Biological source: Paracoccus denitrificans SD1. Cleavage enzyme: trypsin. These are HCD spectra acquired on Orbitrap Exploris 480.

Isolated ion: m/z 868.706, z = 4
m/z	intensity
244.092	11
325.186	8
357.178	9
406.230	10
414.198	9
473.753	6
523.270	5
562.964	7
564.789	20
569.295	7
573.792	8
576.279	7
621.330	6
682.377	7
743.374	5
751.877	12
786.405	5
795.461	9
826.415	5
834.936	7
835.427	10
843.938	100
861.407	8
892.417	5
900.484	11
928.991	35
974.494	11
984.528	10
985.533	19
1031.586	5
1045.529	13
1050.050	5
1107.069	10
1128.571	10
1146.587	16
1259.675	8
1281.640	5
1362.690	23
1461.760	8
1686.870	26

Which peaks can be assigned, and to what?
244.092 is int. EN | 325.186 is int. PQV | 357.178 is int. LNE | 406.230 is y4 | 414.198 is int. NELG | 523.270 is b10++ | 562.964 is y15+++ | 564.789 is b11-H2O++ | 569.295 is y5 | 573.792 is b11++ | 576.279 is b5 | 621.330 is b12-H2O++ | 682.377 is y6 | 751.877 is b14++ | 786.405 is y14-H2O++ | 795.461 is y7 | 834.936 is y15-H2O++ | 835.427 is y15-NH3++ | 843.938 is y15++ | 861.407 is b8 | 900.484 is y16++ | 928.991 is y17++ | 974.494 is b9 | 985.533 is y18++ | 1031.586 is y9 | 1045.529 is b10 | 1050.050 is y19++ | 1107.069 is y20++ | 1128.571 is b11-H2O | 1146.587 is b11 | 1259.675 is b12 | 1362.690 is y12 | 1461.760 is y13 | 1686.870 is y15

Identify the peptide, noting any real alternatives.
FGENKPSTIATLNELGLPQVSEDHVLLYGTTK
How sure: almost certain